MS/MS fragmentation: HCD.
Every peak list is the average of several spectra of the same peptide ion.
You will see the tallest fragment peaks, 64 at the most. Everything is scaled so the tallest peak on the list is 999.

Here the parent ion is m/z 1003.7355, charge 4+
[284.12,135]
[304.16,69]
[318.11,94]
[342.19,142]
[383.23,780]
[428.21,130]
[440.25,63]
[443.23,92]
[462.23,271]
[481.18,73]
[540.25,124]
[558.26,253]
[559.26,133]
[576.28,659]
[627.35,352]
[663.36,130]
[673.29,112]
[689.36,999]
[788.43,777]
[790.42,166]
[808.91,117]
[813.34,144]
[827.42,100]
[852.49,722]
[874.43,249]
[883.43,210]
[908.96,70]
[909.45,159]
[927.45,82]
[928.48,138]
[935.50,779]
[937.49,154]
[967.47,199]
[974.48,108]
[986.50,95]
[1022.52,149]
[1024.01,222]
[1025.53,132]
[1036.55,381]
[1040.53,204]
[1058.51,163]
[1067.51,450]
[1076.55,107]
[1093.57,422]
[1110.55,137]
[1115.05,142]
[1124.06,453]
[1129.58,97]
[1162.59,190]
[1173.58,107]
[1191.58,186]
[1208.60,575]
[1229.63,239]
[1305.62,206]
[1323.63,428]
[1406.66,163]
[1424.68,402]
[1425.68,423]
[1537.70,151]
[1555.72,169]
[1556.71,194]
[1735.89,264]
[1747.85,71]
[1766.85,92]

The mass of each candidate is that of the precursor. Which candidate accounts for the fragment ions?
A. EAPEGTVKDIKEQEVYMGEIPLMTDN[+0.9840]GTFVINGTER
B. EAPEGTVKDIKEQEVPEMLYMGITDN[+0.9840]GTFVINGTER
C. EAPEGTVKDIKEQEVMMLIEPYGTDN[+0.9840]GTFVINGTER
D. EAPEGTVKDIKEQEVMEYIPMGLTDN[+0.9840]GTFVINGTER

A, peptide EAPEGTVKDIKEQEVYMGEIPLMTDN[+0.9840]GTFVINGTER.

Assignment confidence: 0.99
Annotated peaks:
| m/z | ion |
|---|---|
| 689.36 | y6 |
| 935.50 | y8 |
| 788.43 | y7 |
| 576.28 | y5 |
| 1208.60 | y11 |
| 1124.06 | b20^2 |
| 1067.51 | b19^2 |
| 1323.63 | y12 |
| 1425.68 | y13 iso1 |
| 1093.57 | y10 |
| 1424.68 | y13 |
| 1036.55 | y9 |
| 462.23 | y4 |
| 558.26 | y5-H2O |
| 874.43 | y16-H2O^2 |
| 1024.01 | y19-H2O^2 |
| 883.43 | y16^2 |
| 1305.62 | y12-H2O |
| 1040.53 | b10 |
| 1556.71 | y14 iso1 |
| 1191.58 | y11-NH3 |
| 1555.72 | y14 |
| 1058.51 | b19-H2O^2 |
| 1406.66 | y13-H2O |
| 909.45 | b9-H2O |
| 1022.52 | b10-H2O |
| 342.19 | PLM internal |
| 1115.05 | b20-H2O^2 |
| 284.12 | PEG internal |
| 559.26 | y5-NH3 |
| 673.29 | PLMTDN[+0.9840] internal |
| 974.48 | b17^2 |
| 1076.55 | y10-NH3 |
| 827.42 | b15^2 |
| 318.11 | MGE internal |
| 1766.85 | b32-H2O^2 |
| 443.23 | PLMT internal |
| 927.45 | b9 |
| 481.18 | YMGE internal |
| 1747.85 | y16-H2O |
| 908.96 | b16^2 |
| 304.16 | y2 |